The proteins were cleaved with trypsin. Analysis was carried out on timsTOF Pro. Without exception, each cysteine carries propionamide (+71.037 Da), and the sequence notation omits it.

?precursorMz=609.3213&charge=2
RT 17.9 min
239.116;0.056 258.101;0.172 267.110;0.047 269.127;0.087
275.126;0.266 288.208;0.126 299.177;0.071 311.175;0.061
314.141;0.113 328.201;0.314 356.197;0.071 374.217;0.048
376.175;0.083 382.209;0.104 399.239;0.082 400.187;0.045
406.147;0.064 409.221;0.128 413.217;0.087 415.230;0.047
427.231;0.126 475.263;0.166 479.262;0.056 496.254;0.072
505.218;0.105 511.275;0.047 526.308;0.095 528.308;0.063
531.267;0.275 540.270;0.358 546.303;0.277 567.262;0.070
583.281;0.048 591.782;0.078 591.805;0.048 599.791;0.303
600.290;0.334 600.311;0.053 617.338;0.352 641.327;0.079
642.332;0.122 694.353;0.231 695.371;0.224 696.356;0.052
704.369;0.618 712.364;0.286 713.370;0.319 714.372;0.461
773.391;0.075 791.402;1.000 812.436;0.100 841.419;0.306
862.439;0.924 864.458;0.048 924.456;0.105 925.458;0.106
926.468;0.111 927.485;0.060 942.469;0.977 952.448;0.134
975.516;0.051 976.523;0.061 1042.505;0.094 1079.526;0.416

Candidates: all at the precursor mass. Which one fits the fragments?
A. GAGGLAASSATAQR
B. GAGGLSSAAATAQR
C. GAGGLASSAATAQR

Which one? C, GAGGLASSAATAQR. Matches among the b and y ions: 8 for A, 7 for B and 10 for C.

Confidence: 99%
Ion assignments: [(328.20, "a5"), (356.20, "b5"), (374.22, "y3"), (399.24, "a6"), (409.22, "b6-H2O"), (427.23, "b6"), (475.26, "y4"), (479.26, "y10-H2O++"), (496.25, "b7-H2O"), (546.30, "y5"), (583.28, "b8-H2O"), (600.31, "parent-H2O++"), (617.34, "y6"), (704.37, "y7"), (773.39, "y8-H2O"), (791.40, "y8"), (862.44, "y9"), (975.52, "y10"), (976.52, "y10 isotope")]